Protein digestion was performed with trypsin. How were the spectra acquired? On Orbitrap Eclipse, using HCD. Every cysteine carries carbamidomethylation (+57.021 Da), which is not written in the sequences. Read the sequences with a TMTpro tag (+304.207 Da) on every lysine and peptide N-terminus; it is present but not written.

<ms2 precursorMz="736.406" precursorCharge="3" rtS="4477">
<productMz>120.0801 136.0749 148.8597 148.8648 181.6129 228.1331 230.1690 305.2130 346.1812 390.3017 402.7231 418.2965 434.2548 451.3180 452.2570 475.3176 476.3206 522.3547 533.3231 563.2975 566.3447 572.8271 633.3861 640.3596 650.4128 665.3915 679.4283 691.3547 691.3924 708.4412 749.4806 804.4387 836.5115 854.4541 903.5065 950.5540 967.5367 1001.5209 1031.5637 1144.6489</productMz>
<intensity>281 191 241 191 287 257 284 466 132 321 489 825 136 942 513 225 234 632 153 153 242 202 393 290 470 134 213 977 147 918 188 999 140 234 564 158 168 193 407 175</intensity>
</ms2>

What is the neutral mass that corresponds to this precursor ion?
2206.196 Da, the result of (m/z minus 1.00728) times 3.

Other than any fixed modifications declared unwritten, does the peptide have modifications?
No, nothing to report.

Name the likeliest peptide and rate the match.
1. LADSYLDEGFLLDK (confidence 0.98)

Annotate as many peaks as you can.
451.32 = y1 +K; 566.34 = y2 +D; 679.43 = y3 +L; 418.30 = b1 +L; 691.39 = b4 +ADS; 854.45 = b5 +Y; 967.54 = b6 +L; 390.30 = a1; 120.08 = immonium F; 136.07 = immonium Y; 305.21 = whole tag

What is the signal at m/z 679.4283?
m/z 679.4283 corresponds to y3, i.e. the last 3 residues (LDK), charge 1+.

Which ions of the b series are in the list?
b1, b4, b5 and b6.

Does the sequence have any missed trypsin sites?
There are none.

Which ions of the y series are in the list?
y1, y2 and y3.